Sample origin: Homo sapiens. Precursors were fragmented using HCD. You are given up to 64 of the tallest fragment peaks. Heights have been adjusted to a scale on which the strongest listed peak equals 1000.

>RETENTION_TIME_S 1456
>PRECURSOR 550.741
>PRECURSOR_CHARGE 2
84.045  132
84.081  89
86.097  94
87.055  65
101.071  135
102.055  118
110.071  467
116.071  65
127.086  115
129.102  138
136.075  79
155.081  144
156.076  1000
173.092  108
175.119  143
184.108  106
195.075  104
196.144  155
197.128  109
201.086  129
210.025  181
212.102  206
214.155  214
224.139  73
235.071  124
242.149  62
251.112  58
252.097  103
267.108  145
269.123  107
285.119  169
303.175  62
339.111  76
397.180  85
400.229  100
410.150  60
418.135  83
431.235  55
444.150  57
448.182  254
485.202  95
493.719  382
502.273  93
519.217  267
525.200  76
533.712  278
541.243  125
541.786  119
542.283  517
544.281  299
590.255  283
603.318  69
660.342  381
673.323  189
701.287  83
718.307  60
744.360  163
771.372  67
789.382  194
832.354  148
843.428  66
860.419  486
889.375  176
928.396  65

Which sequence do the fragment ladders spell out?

The neutral mass calculated from the precursor m/z 550.741 and charge 2+ is 1099.467 Da.

y fragments, read from the C-terminus, starting with one water and one proton (19.018):
y1 156.076: +137.058 = H
y2 285.119: +129.043 = E
y3 448.182: +163.063 = Y
y4 519.217: +71.035 = A
y5 590.255: +71.038 = A
y6 718.307: +128.052 = Q
y7 832.354: +114.047 = N
y8 889.375: +57.021 = G
Taking the last y ion from MH+ leaves 211.10 = a gap, perhaps N + P

b series read N-terminus first; origin at a proton (1.007):
b2 212.102: +211.095 = a gap, perhaps N + P
b3 269.123: +57.021 = G

Combined: (211.095 Da)GNQAAYEH. These steps give only the mass of each gap.

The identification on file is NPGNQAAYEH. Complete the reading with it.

211.095 Da is NP, whose residues add up to 211.096.
The peptide's calculated mass is 1099.468 Da.

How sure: very high
Peak labels: imm. E-H2O (84.045); a1 (87.055); imm. Q (101.071); imm. E (102.055); imm. H (110.071); int(PG-CO) (127.086); imm. Y (136.075); int(PG) (155.081); y1 (156.076); a2 (184.108); b2-NH3 (195.075); b2 (212.102); b3-H2O (251.112); b3-NH3 (252.097); y2-H2O (267.108); b3 (269.123); y2 (285.119); int(PGNQ) (397.180); y3 (448.182); y9-NH3(2+) (485.202); y9(2+) (493.719); y4 (519.217); y5 (590.255); y6-NH3 (701.287); y6 (718.307); y7 (832.354); y8 (889.375)